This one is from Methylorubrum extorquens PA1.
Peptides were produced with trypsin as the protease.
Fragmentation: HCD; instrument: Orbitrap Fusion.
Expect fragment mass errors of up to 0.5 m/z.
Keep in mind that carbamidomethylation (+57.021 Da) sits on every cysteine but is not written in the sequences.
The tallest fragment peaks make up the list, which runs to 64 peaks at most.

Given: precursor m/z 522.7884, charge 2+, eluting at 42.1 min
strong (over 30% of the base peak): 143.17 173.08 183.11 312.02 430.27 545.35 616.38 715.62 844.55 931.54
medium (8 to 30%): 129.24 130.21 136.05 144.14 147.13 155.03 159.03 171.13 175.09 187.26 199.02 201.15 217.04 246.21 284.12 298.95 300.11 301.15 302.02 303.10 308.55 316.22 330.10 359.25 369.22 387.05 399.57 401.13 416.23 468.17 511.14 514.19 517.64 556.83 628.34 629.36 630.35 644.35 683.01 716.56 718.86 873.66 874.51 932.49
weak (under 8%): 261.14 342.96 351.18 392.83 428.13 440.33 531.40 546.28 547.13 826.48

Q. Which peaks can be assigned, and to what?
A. 616.38 [y6] | 844.55 [y8] | 715.62 [y7] | 173.08 [a2] | 545.35 [y5] | 430.27 [y4] | 931.54 [y9] | 183.11 [b2-H2O] | 201.15 [b2] | 246.21 [y2] | 330.10 [b3] | 932.49 [y9 M+1] | 359.25 [y3] | 716.56 [y7 M+1] | 175.09 [y1] | 826.48 [y8-H2O] | 546.28 [y5 M+1]

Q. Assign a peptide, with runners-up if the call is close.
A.
1. ISEVADALAR (high)

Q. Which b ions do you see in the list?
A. b2 and b3.

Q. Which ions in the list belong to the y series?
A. y1, y2, y3, y4, y5, y6, y7, y8 and y9.